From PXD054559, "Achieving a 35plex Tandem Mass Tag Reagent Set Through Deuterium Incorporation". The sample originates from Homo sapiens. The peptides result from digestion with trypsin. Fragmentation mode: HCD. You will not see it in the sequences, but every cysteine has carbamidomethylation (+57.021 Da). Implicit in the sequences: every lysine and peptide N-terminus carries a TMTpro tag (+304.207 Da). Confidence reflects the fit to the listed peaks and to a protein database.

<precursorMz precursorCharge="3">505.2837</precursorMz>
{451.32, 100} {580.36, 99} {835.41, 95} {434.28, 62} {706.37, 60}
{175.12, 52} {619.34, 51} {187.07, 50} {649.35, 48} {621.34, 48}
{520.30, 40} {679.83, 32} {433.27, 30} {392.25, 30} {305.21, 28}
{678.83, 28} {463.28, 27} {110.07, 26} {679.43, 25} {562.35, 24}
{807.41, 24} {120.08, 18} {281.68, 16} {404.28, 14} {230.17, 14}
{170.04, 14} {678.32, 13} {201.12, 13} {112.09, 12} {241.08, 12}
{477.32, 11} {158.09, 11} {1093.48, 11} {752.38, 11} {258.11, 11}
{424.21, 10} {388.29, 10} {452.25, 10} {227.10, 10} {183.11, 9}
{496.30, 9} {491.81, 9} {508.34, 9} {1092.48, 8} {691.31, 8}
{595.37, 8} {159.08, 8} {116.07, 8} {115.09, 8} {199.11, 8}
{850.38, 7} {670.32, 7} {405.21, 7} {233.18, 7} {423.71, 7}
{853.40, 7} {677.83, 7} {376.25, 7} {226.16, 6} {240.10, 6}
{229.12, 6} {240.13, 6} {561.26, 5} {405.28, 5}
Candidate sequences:
1. SAGEGEVEK 99%
Formula: C52[13C]14H110N12[15N]4O23
Calculated mass: 1512.8281 Da
Error: +0.8 ppm
Matched intensity: 52%
Bond coverage: 8 of 8
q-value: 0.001
Protein: Spliceosome-associated protein CWC27 homolog (CWC27, Q6UX04)
Organism: Homo sapiens
Measured neutral mass: 1512.829 Da
Residues the ladder does not order: none
Annotation: 451.32 = y_1; 226.16 = y_1(2+); 580.36 = y_2; 679.43 = y_3; 392.25 = b_1; 463.28 = b_2; 520.30 = b_3; 649.35 = b_4; 706.37 = b_5; 835.41 = b_6; 562.35 = y_2-H2O; 281.68 = y_2-H2O(2+); 807.41 = a_6; 159.08 = int GE-CO; 187.07 = int GE; 201.12 = int EV-CO; 229.12 = int EV; 240.10 = int AGE-H2O; 258.11 = int AGE; 305.21 = tag ion